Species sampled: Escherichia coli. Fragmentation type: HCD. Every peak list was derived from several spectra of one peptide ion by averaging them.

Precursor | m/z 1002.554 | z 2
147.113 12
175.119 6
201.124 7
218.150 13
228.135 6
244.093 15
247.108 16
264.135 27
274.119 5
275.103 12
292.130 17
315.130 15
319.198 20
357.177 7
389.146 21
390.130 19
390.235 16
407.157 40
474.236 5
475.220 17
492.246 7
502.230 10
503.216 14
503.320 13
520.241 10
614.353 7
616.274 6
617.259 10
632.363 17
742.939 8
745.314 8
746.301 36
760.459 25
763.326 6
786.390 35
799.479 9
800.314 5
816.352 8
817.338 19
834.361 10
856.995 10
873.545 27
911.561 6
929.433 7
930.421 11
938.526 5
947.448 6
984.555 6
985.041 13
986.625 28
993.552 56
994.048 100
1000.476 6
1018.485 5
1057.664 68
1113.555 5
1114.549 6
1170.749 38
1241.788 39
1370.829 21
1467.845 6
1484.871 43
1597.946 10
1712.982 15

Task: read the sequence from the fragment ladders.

From precursor m/z 1002.554 and charge 2+, the neutral mass comes to 2003.093 Da.

The y ions, taken from the C-terminus, build up from water plus a proton (19.018):
y1 147.113: +128.095 = K
y2 218.150: +71.037 = A
y3 319.198: +101.048 = T
y4 390.235: +71.037 = A
y5 503.320: +113.085 = L/I
y6 632.363: +129.043 = E
y7 760.459: +128.096 = K
y8 873.545: +113.086 = L/I
y9 986.625: +113.080 = L/I
y10 1057.664: +71.039 = A
y11 1170.749: +113.085 = L/I
y12 1241.788: +71.039 = A
y13 1370.829: +129.041 = E
y14 1484.871: +114.042 = N
y15 1597.946: +113.075 = L/I
y16 1712.982: +115.036 = D
From the end of the y ladder to the whole peptide (MH+): 291.12 = a gap consistent with Q + Y

b ladder, starting at 1.007 for a proton, read from the N-terminus:
b2 292.130: +291.123 = a gap consistent with Q + Y
b3 407.157: +115.027 = D
b4 520.241: +113.084 = L/I
b6 763.326: +243.085 = a gap consistent with D + Q, or E + N, or G + W
b7 834.361: +71.035 = A
b8 947.448: +113.087 = L/I
b9 1018.485: +71.037 = A

Sequence with mass gaps: <291.123>DLNEALALLKELATAK. I and L are not distinguished.

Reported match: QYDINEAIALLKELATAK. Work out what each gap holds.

QY weighs 291.122, for the gap of 291.123.
The peptide's calculated mass is 2003.094 Da.

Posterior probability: 99%
What each peak is: 147.113 y1; 218.150 y2; 319.198 y3; 390.235 y4; 503.320 y5; 632.363 y6; 760.459 y7; 873.545 y8; 986.625 y9; 1057.664 y10; 1170.749 y11; 1241.788 y12; 1370.829 y13; 1484.871 y14; 742.939 y14++; 1597.946 y15; 799.479 y15++; 1712.982 y16; 856.995 y16++; 938.526 y17++; 292.130 b2; 407.157 b3; 520.241 b4; 763.326 b6; 834.361 b7; 947.448 b8; 1018.485 b9; 201.124 y2-NH3; 614.353 y6-H2O; 1467.845 y14-NH3; 274.119 b2-H2O; 275.103 b2-NH3; 389.146 b3-H2O; 390.130 b3-NH3; 502.230 b4-H2O; 503.216 b4-NH3; 616.274 b5-H2O; 617.259 b5-NH3; 745.314 b6-H2O; 746.301 b6-NH3; 816.352 b7-H2O; 817.338 b7-NH3; 929.433 b8-H2O; 930.421 b8-NH3; 1000.476 b9-H2O; 1113.555 b10-H2O; 1114.549 b10-NH3; 264.135 a2; 492.246 a4; 993.552 precursor-H2O++; 994.048 precursor-NH3++; 228.135 internal IN; 244.093 internal NE; 315.130 internal NEA; 357.177 internal INE